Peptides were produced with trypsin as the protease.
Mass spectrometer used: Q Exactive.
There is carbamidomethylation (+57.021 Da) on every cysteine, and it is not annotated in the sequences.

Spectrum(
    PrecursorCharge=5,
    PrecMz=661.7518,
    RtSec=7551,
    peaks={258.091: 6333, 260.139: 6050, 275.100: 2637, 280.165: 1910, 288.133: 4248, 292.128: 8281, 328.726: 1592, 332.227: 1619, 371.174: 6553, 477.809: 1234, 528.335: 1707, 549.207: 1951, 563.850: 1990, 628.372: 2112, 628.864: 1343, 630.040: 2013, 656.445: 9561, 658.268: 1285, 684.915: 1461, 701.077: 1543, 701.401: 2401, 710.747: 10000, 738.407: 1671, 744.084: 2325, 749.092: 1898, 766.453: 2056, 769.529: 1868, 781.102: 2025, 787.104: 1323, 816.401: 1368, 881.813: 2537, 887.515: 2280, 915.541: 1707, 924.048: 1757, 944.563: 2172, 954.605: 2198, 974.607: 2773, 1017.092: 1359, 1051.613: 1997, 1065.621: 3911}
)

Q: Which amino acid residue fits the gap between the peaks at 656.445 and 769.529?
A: The observed gap, 113.084, agrees with the residue mass of leucine or isoleucine (L/I), 113.084.

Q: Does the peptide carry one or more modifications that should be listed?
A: No, none.

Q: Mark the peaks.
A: 332.227 [y3 +KGK], 656.445 [y6 +PVK], 328.726 [y6^2+], 769.529 [y7 +L], 954.605 [y9 +GQ], 477.809 [y9^2+], 528.335 [y10^2+ +T], 563.850 [y11^2+ +A], 628.372 [y12^2+ +E], 684.915 [y13^2+ +L], 766.453 [y14^2+ +Y], 887.515 [y16^2+ +NK], 701.077 [y19^3+ +DVI], 744.084 [y20^3+ +E], 881.813 [y24^3+], 292.128 [b2 +YQ], 549.207 [b4 +PC], 275.100 [b2-17], 371.174 [b3-18], 258.091 [PC internal], 658.268 [PSTQED internal]

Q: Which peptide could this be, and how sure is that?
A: YQPCLPSTQEDVINKYLEATGQLPVKKGK (confidence 99%)

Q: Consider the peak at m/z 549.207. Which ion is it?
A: m/z 549.207 is labelled b4, which refers to the first 4 residues (YQPC), charge 1+.

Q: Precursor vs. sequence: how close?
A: +1.6 ppm, based on a calculated m/z of 661.7507.